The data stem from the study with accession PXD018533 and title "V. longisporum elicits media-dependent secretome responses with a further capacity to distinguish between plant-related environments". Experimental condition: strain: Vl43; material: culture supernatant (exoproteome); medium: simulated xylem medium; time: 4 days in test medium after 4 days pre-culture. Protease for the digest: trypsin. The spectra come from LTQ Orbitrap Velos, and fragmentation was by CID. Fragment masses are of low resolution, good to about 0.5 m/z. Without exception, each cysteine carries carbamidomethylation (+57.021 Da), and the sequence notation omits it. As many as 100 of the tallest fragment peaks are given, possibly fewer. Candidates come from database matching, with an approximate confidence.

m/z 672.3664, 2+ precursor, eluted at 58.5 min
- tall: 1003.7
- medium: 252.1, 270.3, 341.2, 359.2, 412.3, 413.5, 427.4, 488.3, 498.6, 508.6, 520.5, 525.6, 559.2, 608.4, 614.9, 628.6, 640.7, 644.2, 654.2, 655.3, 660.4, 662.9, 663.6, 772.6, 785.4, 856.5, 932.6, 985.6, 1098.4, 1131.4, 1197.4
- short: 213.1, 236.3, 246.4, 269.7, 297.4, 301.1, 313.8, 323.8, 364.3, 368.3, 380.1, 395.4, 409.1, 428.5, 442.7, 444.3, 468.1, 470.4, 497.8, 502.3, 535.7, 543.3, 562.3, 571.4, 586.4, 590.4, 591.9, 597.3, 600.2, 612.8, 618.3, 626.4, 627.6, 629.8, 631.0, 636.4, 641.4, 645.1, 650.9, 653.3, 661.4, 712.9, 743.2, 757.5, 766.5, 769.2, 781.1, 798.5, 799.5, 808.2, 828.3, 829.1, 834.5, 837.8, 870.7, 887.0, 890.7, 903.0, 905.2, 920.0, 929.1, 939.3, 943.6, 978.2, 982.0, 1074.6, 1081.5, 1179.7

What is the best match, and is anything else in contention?
DPGAAM(ox)ILAELVK (prob. 99%)

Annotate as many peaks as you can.
213.1 b2 | 252.1 b3-H2O | 270.3 b3 | 341.2 b4 | 359.2 y3 | 412.3 b5 | 488.3 y4 | 559.2 b6 or y5 | 614.9 y12^2 | 654.2 b7-H2O | 662.9 parent-H2O^2 | 785.4 y7 or b8 | 856.5 b9 | 932.6 y8 | 985.6 b10 or y9-H2O | 1003.7 y9 | 1074.6 y10 | 1098.4 b11 | 1131.4 y11 | 1179.7 b12-H2O | 1197.4 b12

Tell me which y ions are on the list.
y3, y4, y8, y9, y10, y11 and y12.

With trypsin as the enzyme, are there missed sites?
There are none.

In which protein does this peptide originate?
methylmalonate-semialdehyde dehydrogenase (CoA acylating) (BN1708_008612, A0A0G4N6H5), residues 262 to 274 (other genes whose proteins hold it: 2).